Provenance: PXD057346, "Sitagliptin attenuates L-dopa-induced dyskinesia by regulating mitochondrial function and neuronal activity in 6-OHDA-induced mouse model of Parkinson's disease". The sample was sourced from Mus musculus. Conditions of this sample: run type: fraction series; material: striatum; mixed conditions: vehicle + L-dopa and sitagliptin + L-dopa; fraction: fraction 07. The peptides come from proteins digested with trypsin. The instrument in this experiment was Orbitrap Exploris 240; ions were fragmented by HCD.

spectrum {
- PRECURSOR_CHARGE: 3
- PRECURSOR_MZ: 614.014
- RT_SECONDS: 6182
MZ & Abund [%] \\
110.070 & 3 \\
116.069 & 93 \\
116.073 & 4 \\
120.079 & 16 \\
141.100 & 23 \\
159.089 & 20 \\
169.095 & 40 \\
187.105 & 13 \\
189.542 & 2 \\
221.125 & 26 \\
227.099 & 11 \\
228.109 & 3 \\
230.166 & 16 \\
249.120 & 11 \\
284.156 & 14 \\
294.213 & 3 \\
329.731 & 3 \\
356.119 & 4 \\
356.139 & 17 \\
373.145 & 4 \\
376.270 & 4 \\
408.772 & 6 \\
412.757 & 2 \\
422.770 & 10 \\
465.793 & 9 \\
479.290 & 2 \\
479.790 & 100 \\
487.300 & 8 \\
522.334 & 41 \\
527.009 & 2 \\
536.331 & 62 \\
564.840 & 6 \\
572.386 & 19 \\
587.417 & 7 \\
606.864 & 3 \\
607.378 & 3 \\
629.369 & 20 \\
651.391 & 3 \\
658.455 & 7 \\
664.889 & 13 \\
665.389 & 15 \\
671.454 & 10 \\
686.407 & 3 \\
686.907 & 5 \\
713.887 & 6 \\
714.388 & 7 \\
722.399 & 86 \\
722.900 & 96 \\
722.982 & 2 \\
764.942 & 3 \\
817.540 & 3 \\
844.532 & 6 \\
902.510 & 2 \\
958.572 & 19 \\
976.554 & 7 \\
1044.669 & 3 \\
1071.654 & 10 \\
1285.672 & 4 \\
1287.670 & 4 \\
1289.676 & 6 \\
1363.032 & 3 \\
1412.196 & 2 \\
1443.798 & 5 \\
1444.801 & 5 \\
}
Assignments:
116.069  y1 +P
187.105  y2 +A
284.156  y3 +P
587.417  b1 +[TMT6plex]-K[TMT6plex]
294.213  b1²⁺
658.455  b2 +A
329.731  b2²⁺
844.532  b3 +W
422.770  b3²⁺
958.572  b4 +N
479.790  b4²⁺
1071.654  b5 +I
536.331  b5²⁺
629.369  b6²⁺ +W
664.889  b7²⁺ +A
1443.798  b8 +D
722.399  b8²⁺
169.095  y2-H2O
713.887  b8-NH3²⁺
373.145  int. WAD
159.089  immonium W
230.166  intact tag
665.389  b7²⁺+i
714.388  b8-NH3²⁺+i
722.900  b8²⁺+i
1444.801  b8+i
Rank 1: [TMT6plex]-K[TMT6plex]AWNIWADIPAP
Assignment confidence: 99%
Elemental formula: C83[13C]8H136N18[15N]2O20 | Monoisotopic mass: 1839.0449 Da | Explained intensity: 70% | Backbone bonds with an ion: 11 of 11 | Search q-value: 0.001 | Source protein: Alpha-aminoadipic semialdehyde dehydrogenase (Aldh7a1, Q9DBF1) | Neutral mass: 1839.020 Da | Specificity: one end was not made by the enzyme